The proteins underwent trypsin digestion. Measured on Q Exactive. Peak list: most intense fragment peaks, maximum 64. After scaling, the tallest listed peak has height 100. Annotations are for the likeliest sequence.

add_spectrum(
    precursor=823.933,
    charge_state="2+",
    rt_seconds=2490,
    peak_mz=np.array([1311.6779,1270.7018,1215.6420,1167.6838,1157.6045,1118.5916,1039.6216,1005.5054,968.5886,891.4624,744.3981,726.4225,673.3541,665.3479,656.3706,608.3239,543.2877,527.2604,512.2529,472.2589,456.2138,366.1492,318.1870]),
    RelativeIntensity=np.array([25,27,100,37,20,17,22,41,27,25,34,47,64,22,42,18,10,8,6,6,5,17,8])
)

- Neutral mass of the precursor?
  From (m/z − 1.00728) × 2 we get 1645.851 Da.

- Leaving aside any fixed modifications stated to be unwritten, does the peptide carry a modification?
  No, there is none to report.

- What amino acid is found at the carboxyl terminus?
  K = lysine.

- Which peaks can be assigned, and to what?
  1215.6420 -> y11, 673.3541 -> y6, 1005.5054 -> y9, 744.3981 -> y7, 891.4624 -> y8, 1311.6779 -> y12-H2O, 665.3479 -> y12++, 608.3239 -> y11++, 1118.5916 -> y10, 318.1870 -> b3, 472.2589 -> int(IFNP), 512.2529 -> b5-NH3, 456.2138 -> int(PTQE)

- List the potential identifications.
  GIFNPLNFAPTQEAK
Estimated confidence: firm

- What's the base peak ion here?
  m/z 1215.6420: y11, the last 11 residues (PLNFAPTQEAK), charge 1+.

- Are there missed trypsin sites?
  No missed cleavages.